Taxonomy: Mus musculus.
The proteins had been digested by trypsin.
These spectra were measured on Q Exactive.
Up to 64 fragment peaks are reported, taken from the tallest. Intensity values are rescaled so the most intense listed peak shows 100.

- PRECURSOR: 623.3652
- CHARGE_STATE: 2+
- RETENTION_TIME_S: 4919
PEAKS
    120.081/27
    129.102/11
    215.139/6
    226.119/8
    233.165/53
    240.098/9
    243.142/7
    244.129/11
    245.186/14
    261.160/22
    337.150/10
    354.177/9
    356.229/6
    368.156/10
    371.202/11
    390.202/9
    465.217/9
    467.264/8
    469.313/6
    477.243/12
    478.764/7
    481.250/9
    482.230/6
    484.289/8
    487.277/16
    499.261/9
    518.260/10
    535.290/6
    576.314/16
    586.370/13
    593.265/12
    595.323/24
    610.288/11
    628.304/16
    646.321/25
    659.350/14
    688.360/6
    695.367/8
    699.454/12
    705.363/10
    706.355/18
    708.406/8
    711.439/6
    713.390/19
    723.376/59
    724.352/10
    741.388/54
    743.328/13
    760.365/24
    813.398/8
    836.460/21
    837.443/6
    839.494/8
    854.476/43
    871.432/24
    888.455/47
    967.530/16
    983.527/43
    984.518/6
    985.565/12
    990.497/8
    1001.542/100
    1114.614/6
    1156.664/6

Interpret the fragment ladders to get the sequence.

With m/z 623.3652 and charge 2+, the precursor has a neutral mass of 1244.716 Da.

Series: b; read from: N-terminus; start: a proton (1.007):
b2 261.160: +260.153 = a gap (could be F + L/I, in either order)
b3 390.202: +129.042 = E
b4 518.260: +128.058 = Q
b5 646.321: +128.061 = Q
b6 760.365: +114.044 = N
b7 888.455: +128.090 = K
b8 1001.542: +113.087 = L/I
b9 1114.614: +113.072 = L/I
From the last b ion to the whole peptide (MH+, less water): 113.10 = L/I

These singly charged ions give only part of the sequence: (260.153 Da)EQQNKLLL. L = Leu or Ile.

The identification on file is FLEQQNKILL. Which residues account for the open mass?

Gap 260.153 -> FL (260.152)
Its calculated mass is 1244.713 Da, and the precursor gives 1244.716.

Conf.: confident, 99%
Peak identities:
245.186 y2
985.565 y8
261.160 b2
390.202 b3
518.260 b4
646.321 b5
760.365 b6
888.455 b7
1001.542 b8
1114.614 b9
711.439 y6-NH3
356.229 y6-NH3++
839.494 y7-NH3
484.289 y8-H2O++
628.304 b5-H2O
743.328 b6-NH3
871.432 b7-NH3
983.527 b8-H2O
984.518 b8-NH3
233.165 a2
371.202 int. QNK
469.313 int. NKIL
499.261 int. QQNK
120.081 imm. F